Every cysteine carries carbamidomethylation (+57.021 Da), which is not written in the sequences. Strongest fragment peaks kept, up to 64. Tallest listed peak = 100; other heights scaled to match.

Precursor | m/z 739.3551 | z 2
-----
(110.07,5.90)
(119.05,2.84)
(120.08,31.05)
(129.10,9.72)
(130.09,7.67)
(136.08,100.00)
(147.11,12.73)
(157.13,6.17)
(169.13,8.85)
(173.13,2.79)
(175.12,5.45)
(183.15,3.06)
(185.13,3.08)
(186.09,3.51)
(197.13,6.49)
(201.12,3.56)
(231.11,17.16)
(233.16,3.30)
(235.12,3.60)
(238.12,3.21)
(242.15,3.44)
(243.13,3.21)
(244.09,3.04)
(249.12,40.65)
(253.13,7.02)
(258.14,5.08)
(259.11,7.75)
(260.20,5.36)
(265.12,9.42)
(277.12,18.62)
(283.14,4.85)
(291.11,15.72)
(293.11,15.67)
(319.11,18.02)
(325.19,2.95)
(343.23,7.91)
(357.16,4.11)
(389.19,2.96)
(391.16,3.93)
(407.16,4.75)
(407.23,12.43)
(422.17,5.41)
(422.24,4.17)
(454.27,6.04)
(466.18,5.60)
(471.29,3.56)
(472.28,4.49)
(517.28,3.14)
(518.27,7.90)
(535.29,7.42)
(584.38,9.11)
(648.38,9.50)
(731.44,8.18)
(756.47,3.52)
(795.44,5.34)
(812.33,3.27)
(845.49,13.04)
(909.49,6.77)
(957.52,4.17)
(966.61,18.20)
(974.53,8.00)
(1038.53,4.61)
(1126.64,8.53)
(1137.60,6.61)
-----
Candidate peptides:
* EFYENFLQM(+15.99)LK | high
Mods: oxidation on M9
Chemical formula: C69H100N14O20S
Theoretical neutral mass: 1476.6959 Da
Precursor mass error: -0.2 ppm
Explained intensity: 67%
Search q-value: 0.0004
Neutral mass: 1476.696 Da
Annotation:
* 136.08 = Imm-Y
* 249.12 = a2+
* 120.08 = Imm-F
* 277.12 = b2+
* 293.11 = internal YE
* 845.49 = y7-CH4SO+
* 147.11 = y1+
* 407.23 = y3+
* 129.10 = y1-H2O+
* 648.38 = y5+
* 265.12 = internal YE-CO
* 584.38 = y5-CH4SO+
* 731.44 = y6-CH4SO+
* 974.53 = y8-CH4SO+
* 343.23 = y3-CH4SO+
* 518.27 = y4-NH3+
* 259.11 = b2-H2O+
* 130.09 = y1-NH3+
* 535.29 = y4+
* 909.49 = y7+
* 1137.60 = y9-CH4SO+
* 422.17 = b3-H2O+
* 260.20 = y2+
* 795.44 = y6+
* 407.16 = internal YEN
* 1038.53 = y8+
* 391.16 = internal ENF
* 471.29 = y4-CH4SO+
* 242.15 = internal LQ
* 812.33 = b6-H2O+
* 517.28 = y4-H2O+
* 244.09 = internal EN
* 389.19 = internal LQM(+15.99)

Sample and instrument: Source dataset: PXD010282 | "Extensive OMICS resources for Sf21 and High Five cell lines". Species listed for the study: Spodoptera frugiperda and Trichoplusia ni. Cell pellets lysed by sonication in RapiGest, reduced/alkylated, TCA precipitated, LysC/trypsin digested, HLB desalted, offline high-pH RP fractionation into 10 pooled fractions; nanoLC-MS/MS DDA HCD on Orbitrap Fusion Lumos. Recorded for this sample: strain: Sf21; material: cells; extract: tryptic peptides, high pH reversed-phase prefractionated; method: MaxQuant Andromeda peak list, HCD FTMS. Proteolysis was carried out with trypsin. Fragment peaks have been charge-reduced to 1+ wherever their charge could be determined.